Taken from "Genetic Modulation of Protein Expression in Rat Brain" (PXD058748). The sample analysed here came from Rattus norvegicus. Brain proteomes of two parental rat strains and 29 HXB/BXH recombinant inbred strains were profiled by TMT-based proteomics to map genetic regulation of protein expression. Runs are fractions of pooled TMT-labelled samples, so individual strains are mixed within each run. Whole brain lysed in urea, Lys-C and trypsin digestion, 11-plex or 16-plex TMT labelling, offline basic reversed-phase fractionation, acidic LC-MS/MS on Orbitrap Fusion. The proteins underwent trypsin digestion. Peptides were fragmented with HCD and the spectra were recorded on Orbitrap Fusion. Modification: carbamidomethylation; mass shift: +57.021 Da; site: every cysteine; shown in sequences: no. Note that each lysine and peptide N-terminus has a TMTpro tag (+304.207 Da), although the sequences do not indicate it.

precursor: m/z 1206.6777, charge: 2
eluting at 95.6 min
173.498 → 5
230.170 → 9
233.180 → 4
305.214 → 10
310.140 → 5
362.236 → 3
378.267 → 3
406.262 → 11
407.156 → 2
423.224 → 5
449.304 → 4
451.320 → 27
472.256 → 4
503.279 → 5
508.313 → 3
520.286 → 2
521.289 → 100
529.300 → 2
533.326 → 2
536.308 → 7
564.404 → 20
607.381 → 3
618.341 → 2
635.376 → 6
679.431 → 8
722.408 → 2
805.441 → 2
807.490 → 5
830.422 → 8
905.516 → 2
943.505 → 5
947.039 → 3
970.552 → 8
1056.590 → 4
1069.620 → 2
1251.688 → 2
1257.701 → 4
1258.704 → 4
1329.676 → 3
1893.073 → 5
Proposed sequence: TDPPDLLVSTVYQDIK (prob. 0.99)
Mods: only the fixed ones; Formula: C97[13C]14H180N20[15N]4O34; Theoretical neutral mass: 2411.3445 Da; Matched intensity: 80%; Cleavages seen: 13 of 15
Peak assignments:
- intact tag, 305.214
- internal DPP, 310.140
- a1, 378.267
- b1, 406.262
- internal YQD, 407.156
- internal PPDL, 423.224
- y1, 451.320
- b2-H2O, 503.279
- b2, 521.289
- internal PPDLL, 536.308
- y2, 564.404
- b3, 618.341
- internal PPDLLV, 635.376
- y3, 679.431
- y4, 807.490
- b5, 830.422
- b6, 943.505
- y5, 970.552
- b7, 1056.590
- y6, 1069.620
- y8, 1257.701
- y8 13C, 1258.704